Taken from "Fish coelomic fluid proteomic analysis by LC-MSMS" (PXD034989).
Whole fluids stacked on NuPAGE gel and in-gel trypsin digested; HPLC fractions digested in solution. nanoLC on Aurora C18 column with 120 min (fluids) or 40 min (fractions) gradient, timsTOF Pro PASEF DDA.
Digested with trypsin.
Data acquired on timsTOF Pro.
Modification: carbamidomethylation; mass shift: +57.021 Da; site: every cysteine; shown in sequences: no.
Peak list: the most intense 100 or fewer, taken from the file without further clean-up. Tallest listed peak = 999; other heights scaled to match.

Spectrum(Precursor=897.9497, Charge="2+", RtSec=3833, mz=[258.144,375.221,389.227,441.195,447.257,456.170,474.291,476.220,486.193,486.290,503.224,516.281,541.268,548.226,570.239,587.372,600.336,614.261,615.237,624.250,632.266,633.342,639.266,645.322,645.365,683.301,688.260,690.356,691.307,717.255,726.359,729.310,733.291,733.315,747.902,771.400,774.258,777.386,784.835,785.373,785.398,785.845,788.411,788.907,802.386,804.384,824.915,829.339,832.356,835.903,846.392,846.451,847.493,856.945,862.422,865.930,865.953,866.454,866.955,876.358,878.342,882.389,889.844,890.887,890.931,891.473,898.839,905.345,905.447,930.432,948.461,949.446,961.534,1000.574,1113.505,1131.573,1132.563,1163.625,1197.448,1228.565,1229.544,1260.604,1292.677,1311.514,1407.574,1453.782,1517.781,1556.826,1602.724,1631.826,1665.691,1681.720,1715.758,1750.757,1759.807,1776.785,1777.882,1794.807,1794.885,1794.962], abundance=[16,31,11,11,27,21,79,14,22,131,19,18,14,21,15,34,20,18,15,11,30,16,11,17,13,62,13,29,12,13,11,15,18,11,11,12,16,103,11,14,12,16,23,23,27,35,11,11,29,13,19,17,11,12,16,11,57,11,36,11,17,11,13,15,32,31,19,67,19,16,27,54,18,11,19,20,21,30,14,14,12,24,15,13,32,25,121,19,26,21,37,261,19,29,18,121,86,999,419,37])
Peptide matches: {"YGGPQETTNM[Oxidation]LIVDIK": 0.90}
Modifications: oxidation on M10; Formula: C78H127N19O27S; Calculated mass: 1793.8870 Da; Backbone bonds with an ion: 10 of 15; Neutral mass: 1793.885 Da; Order not fixed by the main ion series: P4-Q5, M10-L11, D14-K16
Annotation:
  375.221 y3
  474.291 y4
  587.372 y5
  847.493 y7
  961.534 y8
  1163.625 y10
  1292.677 y11
  1517.781 y13
  1631.826 y15
  503.224 b5
  632.266 b6
  733.315 b7
  1453.782 y13-CH4SO
  486.193 b5-NH3
  614.261 b6-H2O
  615.237 b6-NH3
  865.953 precursor-CH4SO(2+)
  1794.885 precursor
  866.454 precursor-CH4SO(2+)+i
Further peaks fit a co-eluting peptide: IPDDQNYFSDNPLEK, charge 2, m/z 897.91; its peaks: b4 441.195, y4 486.290, y5 600.336, b6 683.301, y14 1681.720